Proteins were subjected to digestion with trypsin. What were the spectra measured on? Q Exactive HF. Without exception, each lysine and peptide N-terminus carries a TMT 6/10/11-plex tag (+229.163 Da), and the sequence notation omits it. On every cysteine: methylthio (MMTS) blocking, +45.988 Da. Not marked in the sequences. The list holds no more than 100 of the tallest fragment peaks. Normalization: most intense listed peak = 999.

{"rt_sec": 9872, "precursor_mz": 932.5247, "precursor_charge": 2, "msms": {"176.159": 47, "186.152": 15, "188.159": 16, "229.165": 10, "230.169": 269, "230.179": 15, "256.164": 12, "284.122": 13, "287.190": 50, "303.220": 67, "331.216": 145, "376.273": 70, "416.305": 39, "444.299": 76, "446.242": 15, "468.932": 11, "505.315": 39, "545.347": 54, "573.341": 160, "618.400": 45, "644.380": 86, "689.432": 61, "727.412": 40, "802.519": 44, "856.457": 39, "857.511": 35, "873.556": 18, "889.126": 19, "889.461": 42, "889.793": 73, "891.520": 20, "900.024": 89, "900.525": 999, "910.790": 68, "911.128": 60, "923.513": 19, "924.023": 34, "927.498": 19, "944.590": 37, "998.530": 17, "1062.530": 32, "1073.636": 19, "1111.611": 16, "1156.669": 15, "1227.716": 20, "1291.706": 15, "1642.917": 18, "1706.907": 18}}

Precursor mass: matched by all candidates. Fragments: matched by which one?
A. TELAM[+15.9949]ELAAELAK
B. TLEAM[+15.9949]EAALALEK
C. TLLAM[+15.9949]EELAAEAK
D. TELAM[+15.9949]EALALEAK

The peptide is TLEAM[+15.9949]EAALALEK (B). b and y ion matches: 8 for A, 14 for B, 3 for C and 9 for D.

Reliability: confident, 99%
Labelled peaks:
ion	m/z
precursor-CH4SO++	900.53
intact tag	230.17
b3	573.34
b1	331.22
b4	644.38
b2	444.30
y1	376.27
a1	303.22
y4	689.43
a3	545.35
y3	618.40
y5	802.52
b5-CH4SO	727.41
a2	416.31
b6-CH4SO	856.46
y2	505.32
y7	944.59
b8	1062.53
b7-CH4SO	927.50
precursor-H2O++	923.51
y8	1073.64
y6	873.56
b8-CH4SO	998.53
b9-CH4SO	1111.61
y9-CH4SO	1156.67
y10	1291.71
int(AAL)	256.16